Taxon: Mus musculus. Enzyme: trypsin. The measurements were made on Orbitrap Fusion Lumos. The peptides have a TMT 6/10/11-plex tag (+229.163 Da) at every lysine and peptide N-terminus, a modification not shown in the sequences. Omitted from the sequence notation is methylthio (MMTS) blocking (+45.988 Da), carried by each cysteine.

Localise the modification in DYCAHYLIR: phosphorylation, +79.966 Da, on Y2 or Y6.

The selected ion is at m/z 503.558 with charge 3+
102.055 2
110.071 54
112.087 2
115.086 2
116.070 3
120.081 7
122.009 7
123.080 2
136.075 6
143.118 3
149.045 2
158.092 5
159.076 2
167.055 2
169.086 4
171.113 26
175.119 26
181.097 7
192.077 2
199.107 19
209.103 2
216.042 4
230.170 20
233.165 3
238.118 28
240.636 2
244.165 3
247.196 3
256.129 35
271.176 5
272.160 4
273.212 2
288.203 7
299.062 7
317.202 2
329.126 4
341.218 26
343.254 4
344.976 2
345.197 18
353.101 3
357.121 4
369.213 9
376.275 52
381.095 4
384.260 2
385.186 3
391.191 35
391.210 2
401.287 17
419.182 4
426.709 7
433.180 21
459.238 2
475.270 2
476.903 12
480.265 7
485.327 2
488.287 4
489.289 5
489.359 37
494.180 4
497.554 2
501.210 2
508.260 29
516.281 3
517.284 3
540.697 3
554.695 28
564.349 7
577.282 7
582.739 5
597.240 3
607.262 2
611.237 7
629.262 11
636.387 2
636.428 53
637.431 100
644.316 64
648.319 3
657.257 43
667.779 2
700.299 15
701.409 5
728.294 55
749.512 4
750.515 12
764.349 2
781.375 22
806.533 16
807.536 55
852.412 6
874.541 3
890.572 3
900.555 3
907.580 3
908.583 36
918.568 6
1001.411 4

Agreement with y4+ at 644.316, b3+ at 657.257 and b4+ at 728.294 is found for Y6 but not for Y2. Modification site Y6, peptide DYCAHY(ph)LIR.

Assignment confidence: secure, 99%
Fragment annotation: 110.071 is imm(H), 112.087 is imm(R-NH3), 136.075 is imm(Y), 158.092 is y1-NH3+, 175.119 is y1+, 209.103 is internal AH, 216.042 is imm(Y(ph)), 230.170 is whole tag, 271.176 is y2-NH3+, 288.203 is y2+, 317.202 is a1+, 329.126 is internal Y(ph)L-CO, 345.197 is b1+, 353.101 is internal HY(ph)-CO, 357.121 is internal Y(ph)L, 381.095 is internal HY(ph), 384.260 is y3-NH3+, 391.191 is y5++, 401.287 is y3+, 426.709 is y6++, 433.180 is b5++, 480.265 is a2+, 494.180 is internal HY(ph)L, 497.554 is precursor-H2O+++, 501.210 is y7++, 508.260 is b2+, 554.695 is b6++, 582.739 is y8++, 607.262 is internal HY(ph)LI, 611.237 is b7++, 629.262 is a3+, 644.316 is y4+, 657.257 is b3+, 667.779 is b8++, 700.299 is a4+, 728.294 is b4+, 764.349 is y5-NH3+, 781.375 is y5+, 852.412 is y6+, 1001.411 is y7+